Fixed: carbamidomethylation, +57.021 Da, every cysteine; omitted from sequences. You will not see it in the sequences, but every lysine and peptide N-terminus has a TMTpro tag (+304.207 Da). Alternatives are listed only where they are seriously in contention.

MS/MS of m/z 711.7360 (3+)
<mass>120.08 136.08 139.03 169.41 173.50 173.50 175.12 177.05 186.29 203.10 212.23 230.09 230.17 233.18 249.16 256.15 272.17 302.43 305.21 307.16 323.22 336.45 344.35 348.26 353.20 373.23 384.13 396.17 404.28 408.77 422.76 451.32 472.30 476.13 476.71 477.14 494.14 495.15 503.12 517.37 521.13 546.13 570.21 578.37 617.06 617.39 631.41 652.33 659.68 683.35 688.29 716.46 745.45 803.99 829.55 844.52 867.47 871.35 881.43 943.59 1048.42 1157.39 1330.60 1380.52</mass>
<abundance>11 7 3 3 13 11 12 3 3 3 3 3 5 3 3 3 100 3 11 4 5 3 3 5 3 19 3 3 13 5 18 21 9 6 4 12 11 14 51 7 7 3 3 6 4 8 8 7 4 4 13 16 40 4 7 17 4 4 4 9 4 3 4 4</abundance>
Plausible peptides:
1. VLNNVVIYLLGDEDPR | firm, 99%
Modifications: only the fixed ones
Formula: C90[13C]7H158N22[15N]2O29
Monoisotopic mass: 2132.1802 Da
Share of listed intensity explained: 39%
Cleavages seen: 9 of 15
Protein: Huntingtin (Htt, P51111)
Protein positions: 878-893
Measured neutral mass: 2132.186 Da
Order not shown by the fragments: I7-L10, G11-D14
Peak labels:
  175.12 y1
  272.17 y2
  688.29 y6
  404.28 b1
  517.37 b2
  631.41 b3
  745.45 b4
  844.52 b5
  943.59 b6
  136.08 imm(Y)
  305.21 tag ion

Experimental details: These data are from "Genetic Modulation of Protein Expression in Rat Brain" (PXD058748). The sample originates from Rattus norvegicus. Recorded for this sample: material: whole brain. Digestion of the proteins employed trypsin. MS instrument: Orbitrap Fusion | fragmentation: HCD.